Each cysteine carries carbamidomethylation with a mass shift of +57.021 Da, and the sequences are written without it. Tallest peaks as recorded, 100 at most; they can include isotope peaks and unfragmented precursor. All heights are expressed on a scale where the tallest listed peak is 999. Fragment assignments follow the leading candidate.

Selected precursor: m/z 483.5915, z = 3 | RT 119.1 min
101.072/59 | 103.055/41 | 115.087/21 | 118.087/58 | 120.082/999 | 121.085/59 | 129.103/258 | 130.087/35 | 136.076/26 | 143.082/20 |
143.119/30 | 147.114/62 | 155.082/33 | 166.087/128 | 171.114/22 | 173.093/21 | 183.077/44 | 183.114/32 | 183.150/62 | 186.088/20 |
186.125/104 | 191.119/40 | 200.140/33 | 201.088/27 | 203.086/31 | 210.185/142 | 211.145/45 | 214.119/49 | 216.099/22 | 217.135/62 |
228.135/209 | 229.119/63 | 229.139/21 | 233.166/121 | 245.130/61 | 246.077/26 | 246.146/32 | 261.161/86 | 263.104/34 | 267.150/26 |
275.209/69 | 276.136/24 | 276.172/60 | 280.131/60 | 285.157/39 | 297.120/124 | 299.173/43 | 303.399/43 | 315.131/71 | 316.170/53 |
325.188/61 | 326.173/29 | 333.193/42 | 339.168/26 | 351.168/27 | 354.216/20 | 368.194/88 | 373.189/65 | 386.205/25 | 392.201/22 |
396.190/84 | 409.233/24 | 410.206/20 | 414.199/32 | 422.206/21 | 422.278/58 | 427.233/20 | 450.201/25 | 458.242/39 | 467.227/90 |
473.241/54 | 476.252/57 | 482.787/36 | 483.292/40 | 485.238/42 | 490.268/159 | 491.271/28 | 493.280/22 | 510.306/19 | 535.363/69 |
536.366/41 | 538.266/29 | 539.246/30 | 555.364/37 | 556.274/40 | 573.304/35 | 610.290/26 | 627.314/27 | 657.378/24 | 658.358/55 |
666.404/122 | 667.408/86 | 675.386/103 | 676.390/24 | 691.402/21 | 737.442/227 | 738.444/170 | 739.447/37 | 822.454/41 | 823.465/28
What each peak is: imm(F) = 120.08, imm(F) M+1 = 121.09, y1 = 166.09, a2 = 173.09, b2-H2O = 183.08, b2 = 201.09, int(AAA) = 214.12, y2-NH3 = 263.10, int(AFG) = 276.14, y2 = 280.13, int(ANV) = 285.16, b3-H2O = 297.12, b3 = 315.13, int(PIN) = 325.19, int(FGK) = 333.19, a4 = 386.21, b4-H2O = 396.19, b4 = 414.20, b5-H2O = 467.23, y4-NH3 = 473.24, b5 = 485.24, y4 = 490.27, y4 M+1 = 491.27, b6-H2O = 538.27, b6-NH3 = 539.25, b6 = 556.27, b7-NH3 = 610.29, b7 = 627.31, y6-NH3 = 658.36, y6 = 675.39, y6 M+1 = 676.39, y7 = 822.45, y7 M+1 = 823.47
Sequence: EANVAAAFGKPINF - high, 99%
PTMs: none
Formula: C67H101N17O19
Calculated monoisotopic mass: 1447.7460 Da
Error: +4.6 ppm
Explained intensity: 42%
Bond coverage: 10 of 13
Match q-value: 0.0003
Protein's organism: Drosophila melanogaster
Measured neutral mass: 1447.753 Da
Order not fixed by the main ion series: E1-A2, G9-K10, P11-I12

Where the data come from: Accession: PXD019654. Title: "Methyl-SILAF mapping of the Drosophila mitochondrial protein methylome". The sample originates from Drosophila melanogaster. Proteins were cut into peptides with trypsin. For these spectra the fragmentation method was HCD.